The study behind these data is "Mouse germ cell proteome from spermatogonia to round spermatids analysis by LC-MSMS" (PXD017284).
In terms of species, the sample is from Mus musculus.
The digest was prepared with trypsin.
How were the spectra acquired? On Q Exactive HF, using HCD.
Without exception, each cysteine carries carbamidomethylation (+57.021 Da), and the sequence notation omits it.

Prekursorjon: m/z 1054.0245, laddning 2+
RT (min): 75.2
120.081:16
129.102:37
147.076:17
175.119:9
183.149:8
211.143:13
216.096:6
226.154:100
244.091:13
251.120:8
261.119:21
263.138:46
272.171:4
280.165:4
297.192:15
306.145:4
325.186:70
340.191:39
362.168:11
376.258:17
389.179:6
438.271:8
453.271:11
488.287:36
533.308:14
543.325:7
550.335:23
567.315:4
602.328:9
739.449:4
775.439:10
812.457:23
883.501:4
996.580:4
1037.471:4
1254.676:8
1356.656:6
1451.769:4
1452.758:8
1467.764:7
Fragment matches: y1+ at 147.076, y2+ at 261.119, y3+ at 362.168, b7+ at 739.449, b9+ at 883.501, b10+ at 996.580, b12+ at 1254.676, b14+ at 1467.764, y2-NH3+ at 244.091, immonium F at 120.081
Rank 1: KLGVNNISGIEEVNMFTNQ (0.90)
Modifications: none; Chemical formula: C90H147N25O31S; Calculated mass: 2106.0416 Da; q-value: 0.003; Source protein: Transcription factor BTF3 (Btf3, Q64152); Species: Mus musculus; Observed mass: 2106.034 Da; Termini: one end was not made by the enzyme